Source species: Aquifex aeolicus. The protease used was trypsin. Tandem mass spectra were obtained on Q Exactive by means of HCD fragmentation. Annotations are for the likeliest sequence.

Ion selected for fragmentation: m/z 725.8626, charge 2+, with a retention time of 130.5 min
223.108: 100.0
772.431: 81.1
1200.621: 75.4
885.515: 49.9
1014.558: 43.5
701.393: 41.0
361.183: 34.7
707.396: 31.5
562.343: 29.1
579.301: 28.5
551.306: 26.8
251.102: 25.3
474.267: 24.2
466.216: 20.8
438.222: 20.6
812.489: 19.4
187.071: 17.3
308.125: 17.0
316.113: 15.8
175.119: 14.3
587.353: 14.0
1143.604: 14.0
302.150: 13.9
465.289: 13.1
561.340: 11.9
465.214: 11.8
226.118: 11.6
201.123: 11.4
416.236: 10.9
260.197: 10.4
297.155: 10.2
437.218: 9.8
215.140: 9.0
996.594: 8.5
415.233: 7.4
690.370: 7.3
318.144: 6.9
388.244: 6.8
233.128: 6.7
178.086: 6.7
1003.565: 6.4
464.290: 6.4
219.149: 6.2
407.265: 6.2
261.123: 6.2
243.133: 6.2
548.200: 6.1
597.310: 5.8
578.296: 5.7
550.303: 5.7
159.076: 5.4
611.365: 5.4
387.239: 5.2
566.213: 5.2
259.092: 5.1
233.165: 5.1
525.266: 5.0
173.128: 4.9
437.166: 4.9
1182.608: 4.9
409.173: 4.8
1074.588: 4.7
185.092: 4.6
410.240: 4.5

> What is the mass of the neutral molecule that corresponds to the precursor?
Using (m/z − 1.00728) × 2, the mass is 1449.711 Da.

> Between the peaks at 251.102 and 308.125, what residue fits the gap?
Gap: 57.023 | Match: glycine (G) | Residue mass: 57.021

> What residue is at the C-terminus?
Residue: arginine (R).

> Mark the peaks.
175.119 is y_1; 361.183 is y_3; 474.267 is y_4; 587.353 is y_5; 701.393 is y_6; 772.431 is y_7; 885.515 is y_8; 1014.558 is y_9; 1143.604 is y_10; 1200.621 is y_11; 251.102 is b_2; 308.125 is b_3; 437.166 is b_4; 566.213 is b_5; 1182.608 is y_11-H2O; 548.200 is b_5-H2O; 223.108 is a_2; 409.173 is a_4; 159.076 is int(GE-CO); 187.071 is int(GE); 215.140 is int(EL-CO); 243.133 is int(EL); 259.092 is int(EE); 316.113 is int(GEE)

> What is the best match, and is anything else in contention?
SYGEELANLIGER (prob. 99%)

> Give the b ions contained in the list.
b2, b3, b4 and b5.